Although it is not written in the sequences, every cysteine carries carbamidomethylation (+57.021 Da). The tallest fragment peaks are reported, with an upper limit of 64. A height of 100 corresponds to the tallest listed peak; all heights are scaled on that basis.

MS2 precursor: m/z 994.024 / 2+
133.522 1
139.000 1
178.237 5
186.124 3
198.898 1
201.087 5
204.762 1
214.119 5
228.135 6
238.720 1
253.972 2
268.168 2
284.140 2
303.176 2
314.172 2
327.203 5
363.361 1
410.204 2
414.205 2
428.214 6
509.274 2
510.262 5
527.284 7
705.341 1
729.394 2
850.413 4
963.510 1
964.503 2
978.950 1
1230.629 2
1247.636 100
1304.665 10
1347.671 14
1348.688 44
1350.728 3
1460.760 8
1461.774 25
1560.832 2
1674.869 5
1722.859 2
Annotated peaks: 201.087 (b2), 303.176 (y2), 314.172 (b3), 327.203 (internal INV), 410.204 (b4-H2O), 414.205 (y3-NH3), 428.214 (b4), 509.274 (b5-H2O), 510.262 (b5-NH3), 527.284 (b5), 705.341 (y5-NH3), 850.413 (y6), 963.510 (y7), 1347.671 (y10), 1460.760 (y11)
Shortlist: {"EAINVITPWIQQYQQR": "almost certain, 99%"}
Mods: none; Chemical formula: C90H139N25O26; Calculated monoisotopic mass: 1986.0323 Da; Bond coverage: 8 of 15; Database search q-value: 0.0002; Protein match: Tryptophan--tRNA ligase, cytoplasmic (LOC113498613, A0A7E5W1V2); Organism: Trichoplusia ni; Neutral mass: 1986.033 Da; Residues the ladder does not order: E1-A2, T7-W9, Q11-Q14, Q15-R16

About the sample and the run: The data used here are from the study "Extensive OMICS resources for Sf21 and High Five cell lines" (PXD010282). Organisms in this study: Spodoptera frugiperda and Trichoplusia ni. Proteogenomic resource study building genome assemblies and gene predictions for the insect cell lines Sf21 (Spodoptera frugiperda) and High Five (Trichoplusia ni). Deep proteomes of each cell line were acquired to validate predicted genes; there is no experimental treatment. Conditions of this sample: strain: High Five; material: cells; extract: tryptic peptides, high pH reversed-phase prefractionated; method: MaxQuant Andromeda peak list, HCD FTMS. Proteolysis: trypsin. Charge deconvolution was applied to those fragments whose charge was readable.